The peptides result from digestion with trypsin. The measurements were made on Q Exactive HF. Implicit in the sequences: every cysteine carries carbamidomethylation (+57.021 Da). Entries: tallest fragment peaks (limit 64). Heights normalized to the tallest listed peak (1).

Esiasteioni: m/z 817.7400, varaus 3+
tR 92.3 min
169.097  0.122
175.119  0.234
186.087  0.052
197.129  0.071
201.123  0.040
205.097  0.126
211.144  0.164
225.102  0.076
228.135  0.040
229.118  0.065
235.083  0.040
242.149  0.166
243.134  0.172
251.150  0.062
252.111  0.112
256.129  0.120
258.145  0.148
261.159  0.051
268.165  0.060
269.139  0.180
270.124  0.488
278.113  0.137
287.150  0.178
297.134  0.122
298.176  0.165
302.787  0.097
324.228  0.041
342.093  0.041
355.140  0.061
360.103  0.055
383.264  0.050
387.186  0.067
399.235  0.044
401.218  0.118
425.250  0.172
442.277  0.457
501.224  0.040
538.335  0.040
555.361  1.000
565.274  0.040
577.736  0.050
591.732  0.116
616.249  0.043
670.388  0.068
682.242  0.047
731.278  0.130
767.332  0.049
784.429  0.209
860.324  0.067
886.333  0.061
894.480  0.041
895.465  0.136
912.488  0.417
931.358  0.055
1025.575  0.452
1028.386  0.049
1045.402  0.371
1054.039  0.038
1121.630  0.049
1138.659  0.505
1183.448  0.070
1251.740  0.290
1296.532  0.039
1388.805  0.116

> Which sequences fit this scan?
QWGFDDEANHLLLQNDLPAVR (confident)

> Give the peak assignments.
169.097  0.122 internal-PA
175.119  0.234 y1
186.087  0.052 internal-AN
197.129  0.071 ?
201.123  0.040 internal-DL-CO
205.097  0.126 internal-GF
211.144  0.164 internal-LP
225.102  0.076 ?
228.135  0.040 ?
229.118  0.065 internal-DL
235.083  0.040 ?
242.149  0.166 internal-LQ
243.134  0.172 ?
251.150  0.062 internal-HL
252.111  0.112 internal-NH
256.129  0.120 ?
258.145  0.148 ?
261.159  0.051 ?
268.165  0.060 internal-PAV
269.139  0.180 ?
270.124  0.488 ?
278.113  0.137 ?
287.150  0.178 a2
297.134  0.122 b2-H2O
298.176  0.165 ?
302.787  0.097 ?
324.228  0.041 ?
342.093  0.041 internal-DDE-H2O
355.140  0.061 b3-NH3
360.103  0.055 internal-DDE
383.264  0.050 ?
387.186  0.067 ?
399.235  0.044 ?
401.218  0.118 ?
425.250  0.172 y4-NH3
442.277  0.457 y4
501.224  0.040 b4-H2O
538.335  0.040 y5-NH3
555.361  1.000 y5
565.274  0.040 ?
577.736  0.050 ?
591.732  0.116 b10-H2O^2
616.249  0.043 b5-H2O
670.388  0.068 y6
682.242  0.047 ?
731.278  0.130 b6-H2O
767.332  0.049 ?
784.429  0.209 y7
860.324  0.067 b7-H2O
886.333  0.061 ?
894.480  0.041 y8-H2O
895.465  0.136 y8-NH3
912.488  0.417 y8
931.358  0.055 b8-H2O
1025.575  0.452 y9
1028.386  0.049 ?
1045.402  0.371 b9-H2O
1054.039  0.038 ?
1121.630  0.049 y10-NH3
1138.659  0.505 y10
1183.448  0.070 b10-NH3
1251.740  0.290 y11
1296.532  0.039 b11-NH3
1388.805  0.116 y12

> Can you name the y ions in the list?
y1, y4, y5, y6, y7, y8, y9, y10, y11 and y12.

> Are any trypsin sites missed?
Count: 0.